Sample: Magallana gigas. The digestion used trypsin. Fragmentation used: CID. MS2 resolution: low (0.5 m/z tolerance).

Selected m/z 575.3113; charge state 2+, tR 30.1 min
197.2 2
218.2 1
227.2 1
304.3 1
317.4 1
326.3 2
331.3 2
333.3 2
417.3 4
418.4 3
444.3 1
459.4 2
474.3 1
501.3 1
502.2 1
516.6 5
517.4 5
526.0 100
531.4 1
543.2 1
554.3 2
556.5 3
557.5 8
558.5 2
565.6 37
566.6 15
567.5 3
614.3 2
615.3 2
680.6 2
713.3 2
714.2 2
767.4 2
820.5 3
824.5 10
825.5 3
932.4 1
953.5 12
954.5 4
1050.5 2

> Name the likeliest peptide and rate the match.
VPEGSYTVVAK (firm, 99%)

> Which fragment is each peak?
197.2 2 b2
218.2 1 y2
227.2 1 unassigned
304.3 1 unassigned
317.4 1 unassigned
326.3 2 unassigned
331.3 2 unassigned
333.3 2 unassigned
417.3 4 unassigned
418.4 3 unassigned
444.3 1 unassigned
459.4 2 unassigned
474.3 1 unassigned
501.3 1 unassigned
502.2 1 unassigned
516.6 5 unassigned
517.4 5 unassigned
526.0 100 y10++
531.4 1 unassigned
543.2 1 unassigned
554.3 2 unassigned
556.5 3 unassigned
557.5 8 unassigned
558.5 2 unassigned
565.6 37 unassigned
566.6 15 unassigned
567.5 3 unassigned
614.3 2 unassigned
615.3 2 b6-H2O
680.6 2 y6
713.3 2 unassigned
714.2 2 unassigned
767.4 2 unassigned
820.5 3 unassigned
824.5 10 y8
825.5 3 y8 iso1
932.4 1 unassigned
953.5 12 y9
954.5 4 y9 iso1
1050.5 2 y10

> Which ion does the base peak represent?
m/z 526.0: y10++, the last 10 residues (PEGSYTVVAK), charge 2+.

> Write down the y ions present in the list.
y2, y6, y8, y9 and y10.